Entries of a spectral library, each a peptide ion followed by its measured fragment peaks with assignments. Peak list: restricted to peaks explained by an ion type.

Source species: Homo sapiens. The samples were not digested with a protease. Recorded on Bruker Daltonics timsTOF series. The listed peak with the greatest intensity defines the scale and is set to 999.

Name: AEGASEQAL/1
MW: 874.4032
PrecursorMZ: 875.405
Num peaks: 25
258.104 85 b(3)
288.113 81 int(ASE)
313.184 113 y(3)-18
329.137 136 b(4)
331.192 162 y(3)
345.135 153 int(SEQ)
388.180 153 a(5)
398.163 160 b(5)-18
416.173 225 b(5)
443.203 86 y(4)-17
460.233 65 y(4)
527.207 485 b(6)-18
530.242 114 y(5)-17
547.261 216 y(5)
600.287 77 y(6)-18
655.259 530 b(7)-18
658.299 92 y(7)-17
673.272 896 b(7)
675.322 253 y(7)
716.320 124 a(8)
726.305 434 b(8)-18
727.298 162 b(8)-18 13C
744.306 999 b(8)
804.365 76 y(8)
858.386 297 precursor-17
Match confidence: 99%

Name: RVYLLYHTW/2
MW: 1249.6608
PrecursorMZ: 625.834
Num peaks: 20
306.138 119 y(2)
425.188 61 y(3)-18
443.195 32 y(3)
464.260 18 b(7)-18^2+
588.253 27 y(4)-18
606.266 18 y(4)
617.331 202 precursor-17^2+
628.378 19 b(5)-17
645.401 386 b(5)
719.339 25 y(5)
780.471 328 a(6)
791.424 38 b(6)-17
808.466 999 b(6)
814.418 32 y(6)-18
917.536 164 a(7)
945.526 574 b(7)
995.515 13 y(7)
1028.562 112 b(8)-18
1046.584 435 b(8)
1250.662 888 precursor
Match confidence: 99%

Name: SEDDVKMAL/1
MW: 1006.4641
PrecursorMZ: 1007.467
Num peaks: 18
330.121 29 int(DDV)
359.206 17 int(VKM)
429.120 22 b(4)-18
447.130 365 b(4)
462.269 409 y(4)
518.201 254 a(5)
528.184 99 b(5)-18
546.199 521 b(5)
561.334 108 y(5)
656.284 49 b(6)-18
674.294 200 b(6)
676.371 56 y(6)
787.324 290 b(7)-18
791.388 102 y(7)
805.334 999 b(7)
876.372 765 b(8)
903.390 29 y(8)-17
989.457 135 precursor-18
Match confidence: 99%

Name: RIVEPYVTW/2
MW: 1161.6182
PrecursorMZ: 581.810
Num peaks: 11
306.138 103 y(2)
498.296 166 b(4)
573.311 186 precursor-17^2+
595.349 104 b(5)
730.424 227 a(6)
758.410 605 b(6)
829.486 486 a(7)
857.482 999 b(7)
930.532 151 a(8)
940.522 147 b(8)-18
958.529 434 b(8)
Match confidence: 99%

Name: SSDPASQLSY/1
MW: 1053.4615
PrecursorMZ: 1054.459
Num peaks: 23
256.125 35 int(PAS)
384.180 124 int(PASQ)
416.205 37 int(SQLS)
430.186 39 a(5)
458.183 146 b(5)
492.239 85 y(4)-18
497.262 143 int(PASQL)
510.248 126 y(4)
527.206 89 b(6)-18
545.223 114 b(6)
584.295 173 int(PASQLS)
597.280 125 y(5)
655.263 271 b(7)-18
673.274 629 b(7)
747.351 74 y(7)-18
765.370 574 y(7)
768.339 266 b(8)-18
769.332 123 b(8)-17
786.356 999 b(8)
855.372 111 b(9)-18
856.366 356 b(9)-17
873.388 483 b(9)
880.401 103 y(8)
Match confidence: 99%